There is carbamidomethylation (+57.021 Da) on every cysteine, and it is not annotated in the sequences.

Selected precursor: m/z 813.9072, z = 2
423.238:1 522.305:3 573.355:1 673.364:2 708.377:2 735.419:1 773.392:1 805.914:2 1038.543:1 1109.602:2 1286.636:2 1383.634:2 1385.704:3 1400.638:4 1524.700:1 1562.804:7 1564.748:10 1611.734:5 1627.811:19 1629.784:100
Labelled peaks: 708.38 [y6], 1383.63 [y12-NH3], 1400.64 [y12]
Call: LINANM[Oxidation]M[Oxidation]VLGHEPR
Conf.: 0.60

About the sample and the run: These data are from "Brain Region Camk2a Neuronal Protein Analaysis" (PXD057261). Sample origin: Mus musculus. Experimental condition: extract: BONCAT-labelled protein enrichment (DBCO beads). The proteins were cleaved with trypsin. Measured on timsTOF Pro.